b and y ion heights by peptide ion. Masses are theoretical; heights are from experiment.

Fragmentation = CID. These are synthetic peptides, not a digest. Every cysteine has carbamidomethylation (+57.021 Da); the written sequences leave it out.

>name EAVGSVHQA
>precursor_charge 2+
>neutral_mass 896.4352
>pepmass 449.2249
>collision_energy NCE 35
  598.294|100 <y6>
  349.185|74 <y7(2+)>
  355.172|37 <y3>
  541.273|35 <y5>
  697.363|20 <y7>
  454.241|17 <y4>
  201.087|15 <b2>
  340.672|15 <b7(2+)>
  300.155|12 <b3>
  218.114|5 <y2>
  357.177|2 <b4>
  404.701|2 <b8(2+)>
  543.277|1 <b6>

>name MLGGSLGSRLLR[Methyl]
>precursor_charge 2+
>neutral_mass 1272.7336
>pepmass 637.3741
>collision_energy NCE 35
  1085.614|100 <b11>
  515.312|33 <y10(2+)>
  571.404|24 <y4>
  189.135|23 <y1>
  859.445|19 <b9>
  458.290|17 <y8(2+)>
  415.303|15 <y3>
  486.801|15 <y9(2+)>
  972.595|15 <y9>
  616.312|14 <b7>
  302.153|12 <b3>
  245.132|10 <b2>
  559.291|9 <b6>
  715.457|9 <y6>
  1029.616|8 <y10>
  359.175|7 <b4>
  414.774|7 <y7(2+)>
  543.310|6 <b11(2+)>
  658.436|6 <y5>
  358.232|5 <y6(2+)>
  446.207|5 <b5>
  430.226|3 <b9(2+)>
  828.541|3 <y7>
  915.573|3 <y8>
  703.344|1 <b8>

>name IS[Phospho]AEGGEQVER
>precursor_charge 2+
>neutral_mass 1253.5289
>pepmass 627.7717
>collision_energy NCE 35
  774.374|100 <y7>
  481.169|37 <b4>
  531.289|33 <y4>
  304.162|29 <y2>
  717.353|23 <y6>
  903.417|23 <y8>
  403.230|22 <y3>
  974.454|21 <y9>
  660.331|16 <y5>
  1080.425|12 <b10>
  281.090|10 <b2>
  595.212|9 <b6>
  538.191|8 <b5>
  487.731|7 <y9(2+)>
  951.382|6 <b9>
  724.255|5 <b7>
  852.313|5 <b8>
  352.127|4 <b3>
  452.212|4 <y8(2+)>
  1141.452|4 <y10>